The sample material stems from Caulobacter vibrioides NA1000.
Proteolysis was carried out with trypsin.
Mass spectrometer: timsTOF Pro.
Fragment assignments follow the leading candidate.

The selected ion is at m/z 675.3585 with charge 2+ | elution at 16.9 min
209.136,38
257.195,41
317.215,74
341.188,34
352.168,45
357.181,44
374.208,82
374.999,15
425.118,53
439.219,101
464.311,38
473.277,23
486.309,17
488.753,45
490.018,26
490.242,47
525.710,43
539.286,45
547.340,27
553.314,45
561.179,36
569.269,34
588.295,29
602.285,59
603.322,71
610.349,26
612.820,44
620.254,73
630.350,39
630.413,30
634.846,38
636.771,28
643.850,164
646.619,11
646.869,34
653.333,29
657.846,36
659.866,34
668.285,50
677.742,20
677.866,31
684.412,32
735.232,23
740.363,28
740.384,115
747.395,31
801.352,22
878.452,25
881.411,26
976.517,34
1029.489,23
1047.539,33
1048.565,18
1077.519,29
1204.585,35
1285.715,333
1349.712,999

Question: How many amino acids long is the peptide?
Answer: It has 11 residues.

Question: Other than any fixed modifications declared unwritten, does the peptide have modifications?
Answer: Reportable modification: yes; oxidation on M1.

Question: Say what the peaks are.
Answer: y4 490.242 | y5 +L 603.322 | y6 +H 740.384 | y7(2+) +H 439.219 | y8 +V 976.517 | y8(2+) 488.753 | b3 +M[+15.9949]II 374.208 | b4 +V 473.277 | b5 +H 610.349 | b6 +H 747.395 | b10(2+) 588.295 | prec 1349.712

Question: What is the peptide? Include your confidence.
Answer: M[+15.9949]IIVHHLNNSR [99%]

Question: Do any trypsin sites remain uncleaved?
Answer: Zero.